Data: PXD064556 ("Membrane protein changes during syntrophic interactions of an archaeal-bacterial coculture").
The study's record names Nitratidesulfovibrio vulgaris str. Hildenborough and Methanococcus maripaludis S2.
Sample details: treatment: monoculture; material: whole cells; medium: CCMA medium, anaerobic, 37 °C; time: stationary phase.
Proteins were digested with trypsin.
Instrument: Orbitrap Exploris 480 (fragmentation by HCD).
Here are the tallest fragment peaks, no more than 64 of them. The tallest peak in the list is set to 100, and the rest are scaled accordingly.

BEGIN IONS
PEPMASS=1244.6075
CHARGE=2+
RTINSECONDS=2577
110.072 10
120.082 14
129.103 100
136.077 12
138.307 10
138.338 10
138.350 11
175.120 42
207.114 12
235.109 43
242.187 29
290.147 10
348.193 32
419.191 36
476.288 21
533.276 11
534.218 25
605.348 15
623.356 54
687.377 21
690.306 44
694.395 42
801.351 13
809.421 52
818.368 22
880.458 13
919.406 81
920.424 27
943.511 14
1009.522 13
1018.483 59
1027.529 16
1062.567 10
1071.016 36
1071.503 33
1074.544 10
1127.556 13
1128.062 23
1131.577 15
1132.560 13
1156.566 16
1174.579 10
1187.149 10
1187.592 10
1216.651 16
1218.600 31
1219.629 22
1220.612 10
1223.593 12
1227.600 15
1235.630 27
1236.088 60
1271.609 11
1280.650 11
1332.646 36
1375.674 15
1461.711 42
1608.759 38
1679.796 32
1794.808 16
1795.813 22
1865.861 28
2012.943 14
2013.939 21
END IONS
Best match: SFLKFADAFENSIVTQGVDEDR (0.99)
Modifications: none | Formula: C110H166N28O38 | Monoisotopic mass: 2487.1918 Da | Error: +3.5 ppm | Matched intensity: 68% | Bond coverage: 19 of 21 | Protein: A-type ATP synthase subunit B (atpB, Q6LYE6) | Position in protein: 405-426 | Precursor neutral mass: 2487.200 Da | Stretches of unproven order: S1-F2, G17-V18
Fragment annotation:
919.406: y8
1236.088: parent-NH3²⁺
1018.483: y9
623.356: b5
809.421: b7
690.306: y6
235.109: b2
175.120: y1
694.395: b6
1608.759: y14
1332.646: y12
419.191: y3
1071.016: y19²⁺
1679.796: y15
348.193: b3
1218.600: y11
242.187: int LK
1865.861: y17
534.218: y4
1128.062: y20²⁺+i
818.368: y7
1795.813: y16+i
2013.939: y18+i
476.288: b4
1027.529: b9
1794.808: y16
1156.566: b10
1131.577: y10
605.348: b5-H2O
2012.943: y18
120.082: immonium F
880.458: b8
1009.522: b9-H2O
1127.556: y20²⁺
207.114: a2
290.147: y2